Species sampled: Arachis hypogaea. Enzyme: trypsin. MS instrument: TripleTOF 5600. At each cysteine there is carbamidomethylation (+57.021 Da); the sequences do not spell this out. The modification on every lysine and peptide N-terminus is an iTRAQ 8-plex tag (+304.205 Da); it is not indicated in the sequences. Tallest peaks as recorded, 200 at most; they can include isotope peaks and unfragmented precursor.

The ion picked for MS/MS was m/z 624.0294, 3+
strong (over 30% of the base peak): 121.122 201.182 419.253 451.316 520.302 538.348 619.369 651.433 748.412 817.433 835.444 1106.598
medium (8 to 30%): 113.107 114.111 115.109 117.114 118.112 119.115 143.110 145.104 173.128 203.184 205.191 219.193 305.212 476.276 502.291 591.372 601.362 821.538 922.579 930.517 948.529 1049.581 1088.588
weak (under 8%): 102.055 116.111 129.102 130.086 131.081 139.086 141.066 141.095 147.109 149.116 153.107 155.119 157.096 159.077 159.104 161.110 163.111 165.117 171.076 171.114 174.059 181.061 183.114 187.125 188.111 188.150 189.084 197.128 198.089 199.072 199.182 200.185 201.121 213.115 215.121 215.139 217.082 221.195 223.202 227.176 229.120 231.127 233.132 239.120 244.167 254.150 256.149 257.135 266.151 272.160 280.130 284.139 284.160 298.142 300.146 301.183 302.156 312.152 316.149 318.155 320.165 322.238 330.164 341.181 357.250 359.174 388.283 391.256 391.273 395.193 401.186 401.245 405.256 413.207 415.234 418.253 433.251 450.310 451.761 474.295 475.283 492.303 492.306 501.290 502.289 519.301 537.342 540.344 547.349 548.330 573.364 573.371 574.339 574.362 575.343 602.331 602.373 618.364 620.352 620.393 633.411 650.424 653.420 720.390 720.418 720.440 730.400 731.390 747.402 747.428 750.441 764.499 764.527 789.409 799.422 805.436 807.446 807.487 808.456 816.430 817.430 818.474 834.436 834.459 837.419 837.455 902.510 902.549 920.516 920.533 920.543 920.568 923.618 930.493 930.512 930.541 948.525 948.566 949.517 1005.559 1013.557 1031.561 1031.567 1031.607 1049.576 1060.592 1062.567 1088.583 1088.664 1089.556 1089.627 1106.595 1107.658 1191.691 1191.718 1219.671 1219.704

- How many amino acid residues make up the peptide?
  Its length is 12 residues.

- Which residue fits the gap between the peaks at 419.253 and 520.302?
  A difference of 101.049 is observed; it matches threonine (T), residue mass 101.048.

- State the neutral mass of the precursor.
  1869.066 Da, i.e. (m/z − 1.00728) × 3.

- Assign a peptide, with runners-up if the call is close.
  NTVESITGIISK (confident)

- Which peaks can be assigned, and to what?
  Imm-E at 102.055; reporter at 113.107; reporter at 114.111; reporter at 115.109; reporter at 116.111; reporter at 117.114; reporter at 118.112; reporter at 119.115; reporter at 121.122; int. TG-CO at 131.081; int. TG-H2O at 141.066; int. TG at 159.077; int. GI at 171.114; int. TV-CO at 173.128; int. TV-H2O at 183.114; int. IT-H2O at 197.128; int. ES-H2O at 199.072; int. II-CO at 199.182; int. TV at 201.121; int. IT at 215.139; int. ES at 217.082; int. II at 227.176; int. VE at 229.120; int. ITG-H2O at 254.150; int. ITG at 272.160; tag ion at 305.212; int. TVE-H2O at 312.152; int. VES at 316.149; int. TVE at 330.164; a1+ at 391.256; b1+ at 419.253; y1+ at 451.316; a2+ at 492.306; b2-H2O+ at 502.291; b2+ at 520.302; y2+ at 538.348; a3+ at 591.372; b3-H2O+ at 601.362; precursor-NH3+++ at 618.364; b3+ at 619.369; y3+ at 651.433; a4+ at 720.418; b4-H2O+ at 730.400; b4-NH3+ at 731.390; b4+ at 748.412; a5+ at 807.446; a5+ isotope at 808.456; b5-H2O+ at 817.433; y5+ at 821.538; b5+ at 835.444; a6+ at 920.533; y6+ at 922.579; b6-H2O+ at 930.517; b6+ at 948.529; b7-H2O+ at 1031.567; b7+ at 1049.576; b8-H2O+ at 1088.588; b8+ at 1106.598; a9+ at 1191.691; b9+ at 1219.671